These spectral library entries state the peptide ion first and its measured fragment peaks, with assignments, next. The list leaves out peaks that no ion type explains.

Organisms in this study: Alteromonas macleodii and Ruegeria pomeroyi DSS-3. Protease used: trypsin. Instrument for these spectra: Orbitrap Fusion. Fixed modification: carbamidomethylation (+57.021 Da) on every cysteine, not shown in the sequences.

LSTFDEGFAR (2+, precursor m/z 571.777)
[158.092,133] y1-NH3; [173.128,346] a2; [175.119,573] y1; [183.113,406] b2-H2O; [201.123,999] b2; [284.161,202] b3-H2O;
[450.246,505] y4; [579.288,748] y5; [694.315,838] y6; [841.383,530] y7; [942.431,497] y8; [1029.461,399] y9
Certainty: almost certain

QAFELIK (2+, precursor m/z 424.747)
[172.108,160] a2; [182.092,502] b2-H2O; [183.076,195] b2-NH3; [191.118,122] internal AF-CO; [199.180,190] internal LI-CO; [200.103,62] b2;
[215.139,105] internal EL-CO; [219.113,104] internal AF; [227.175,69] internal LI; [242.186,95] y2-H2O; [243.134,186] internal EL; [249.123,232] internal FE-CO;
[260.197,624] y2; [277.118,942] internal FE; [325.199,92] y5++; [329.161,216] b3-H2O; [330.143,229] b3-NH3; [348.155,144] internal AFE;
[373.280,484] y3; [390.202,386] internal FEL; [415.742,485] p-H2O++; [458.203,999] b4-H2O; [461.240,66] internal AFEL; [484.313,257] y4-H2O;
[502.323,488] y4; [571.284,725] b5-H2O; [649.391,407] y5; [684.369,95] b6-H2O; [720.428,107] y6
Certainty: almost certain